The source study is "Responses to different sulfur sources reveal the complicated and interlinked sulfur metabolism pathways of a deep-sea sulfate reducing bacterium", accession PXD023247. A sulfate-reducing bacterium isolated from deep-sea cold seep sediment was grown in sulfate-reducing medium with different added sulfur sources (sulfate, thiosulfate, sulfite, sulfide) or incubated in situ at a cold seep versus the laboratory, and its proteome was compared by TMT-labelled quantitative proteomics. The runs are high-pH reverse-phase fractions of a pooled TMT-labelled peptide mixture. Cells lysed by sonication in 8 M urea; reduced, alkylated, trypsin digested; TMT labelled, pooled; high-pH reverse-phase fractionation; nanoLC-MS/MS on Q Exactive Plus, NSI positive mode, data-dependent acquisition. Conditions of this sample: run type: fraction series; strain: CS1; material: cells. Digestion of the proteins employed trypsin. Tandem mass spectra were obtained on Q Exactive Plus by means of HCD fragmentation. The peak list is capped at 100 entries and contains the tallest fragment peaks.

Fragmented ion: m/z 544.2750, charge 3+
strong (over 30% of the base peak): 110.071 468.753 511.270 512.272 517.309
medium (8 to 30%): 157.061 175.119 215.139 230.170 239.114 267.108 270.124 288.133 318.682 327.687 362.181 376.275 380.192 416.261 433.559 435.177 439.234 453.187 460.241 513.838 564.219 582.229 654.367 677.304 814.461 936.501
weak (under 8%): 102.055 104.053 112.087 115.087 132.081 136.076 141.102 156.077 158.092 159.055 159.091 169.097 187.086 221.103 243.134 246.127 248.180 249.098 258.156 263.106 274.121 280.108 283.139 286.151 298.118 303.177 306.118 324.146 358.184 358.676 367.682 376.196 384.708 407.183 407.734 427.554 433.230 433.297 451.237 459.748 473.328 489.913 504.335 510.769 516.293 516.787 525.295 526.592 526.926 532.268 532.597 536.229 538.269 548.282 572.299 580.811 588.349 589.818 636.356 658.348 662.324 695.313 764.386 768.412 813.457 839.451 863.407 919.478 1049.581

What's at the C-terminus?
R (arginine).

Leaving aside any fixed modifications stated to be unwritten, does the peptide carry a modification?
No, none to report.

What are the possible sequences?
EWHELPANHTLQR (99%)

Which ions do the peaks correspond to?
a1 at 102.055, H immonium at 110.071, R-NH3 immonium at 112.087, internal PA-CO at 141.102, y1-NH3 at 158.092, W immonium at 159.091, internal PA at 169.097, y1 at 175.119, internal TL at 215.139, internal HT-H2O at 221.103, internal HT at 239.114, internal EL at 243.134, internal HE-H2O at 249.098, internal HE at 267.108, internal PAN at 283.139, y2-NH3 at 286.151, a2 at 288.133, b2-H2O at 298.118, y2 at 303.177, y5-H2O++ at 318.682, internal WH at 324.146, y5++ at 327.687, internal HEL-H2O at 362.181, y6-NH3++ at 376.196, internal HEL at 380.192, y6++ at 384.708, y3 at 416.261, b3-H2O at 435.177, y11+++ at 439.234, b3 at 453.187, y8-H2O++ at 459.748, y8-NH3++ at 460.241, y8++ at 468.753, y9-H2O++ at 516.293, y9-NH3++ at 516.787, y4 at 517.309, y9++ at 525.295, parent-H2O+++ at 538.269, b4-H2O at 564.219, y10-H2O++ at 580.811, b4 at 582.229, y10++ at 589.818, y5-H2O at 636.356, y5 at 654.367, y11++ at 658.348, b5-H2O at 677.304, b5 at 695.313, y6 at 768.412, y7 at 839.451, b7 at 863.407, y8-NH3 at 919.478, y8 at 936.501, y9 at 1049.581